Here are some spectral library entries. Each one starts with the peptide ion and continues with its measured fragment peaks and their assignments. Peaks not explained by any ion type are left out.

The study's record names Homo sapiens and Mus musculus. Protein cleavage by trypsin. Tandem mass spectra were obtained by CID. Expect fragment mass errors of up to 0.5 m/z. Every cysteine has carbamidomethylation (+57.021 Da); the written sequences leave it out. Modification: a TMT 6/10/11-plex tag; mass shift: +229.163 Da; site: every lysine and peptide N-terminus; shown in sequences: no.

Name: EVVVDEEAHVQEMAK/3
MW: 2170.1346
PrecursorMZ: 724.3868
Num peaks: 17
376.1 13 y1
447.1 15 y2
536.2 18 y7²⁺
572.2 11 y8²⁺ or y13³⁺
578.2 18 y3
605.1 28 y14³⁺
619.5 100 b9²⁺
700.8 16 y10²⁺
707.1 25 y4
732.8 12 b11²⁺
771.3 17 b5
797.2 16 b12²⁺
835.3 40 y5
934.4 22 y6
1029.3 16 b7
1030.3 11 b7 13C
1100.3 20 b8
How sure: confident, 99%

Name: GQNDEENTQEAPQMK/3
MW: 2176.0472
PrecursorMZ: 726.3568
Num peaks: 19
358.3 4 y1-H2O
366.5 24 y4²⁺
376.2 12 y1
402.3 8 y5²⁺
507.2 14 y2
508.2 6 y2 13C
559.2 10 b8²⁺
614.4 11 b9-H2O²⁺
635.3 4 y3
688.1 100 b10²⁺
714.4 32 y4-H2O or b11-H2O²⁺
732.3 28 y4
803.4 15 y5
804.3 8 y5 13C
901.8 15 b14²⁺
902.5 10 b6
903.5 5 b6 13C
932.4 4 y6
1016.2 4 b7
How sure: confident, 99%

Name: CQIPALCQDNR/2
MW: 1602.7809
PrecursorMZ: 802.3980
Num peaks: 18
272.2 6 y2-NH3
289.2 26 y2
390.2 15 b1
490.0 9 a2
518.1 44 b2
603.2 21 a3
631.5 73 b3
728.5 7 b4
793.6 31 p-H2O²⁺
912.6 9 b6
956.4 10 y8-NH3
973.4 100 y8
974.5 21 y8 13C
1072.6 7 b7
1086.3 7 y9
1214.4 15 y10
1315.4 48 b9
1316.4 18 b9 13C
How sure: confident, 99%

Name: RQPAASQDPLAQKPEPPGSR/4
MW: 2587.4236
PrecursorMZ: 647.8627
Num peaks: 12
484.8 2 b7²⁺
513.1 20 y5
542.4 100 b8²⁺
617.6 19 b13³⁺
683.1 3 b11²⁺
692.9 36 b15³⁺
739.4 8 y7
747.0 4 b12²⁺
753.9 71 y12²⁺
805.7 7 b19³⁺
811.4 12 y13²⁺
1083.7 2 b8
How sure: confident, 99%

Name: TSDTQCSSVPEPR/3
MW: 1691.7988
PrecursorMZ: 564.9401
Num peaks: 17
249.6 4 y4²⁺
272.1 2 y2
461.6 6 b6²⁺
498.2 51 y4
499.2 7 y4 13C
530.6 3 y9²⁺
539.8 9 b8-H2O²⁺
589.3 100 b9-H2O²⁺
597.2 6 y5
598.2 41 b9²⁺
646.7 2 b10²⁺
684.2 4 y6
762.2 3 b5
771.4 6 y7
931.4 3 y8
1078.4 2 b8-H2O
1195.3 2 b9
How sure: confident, 99%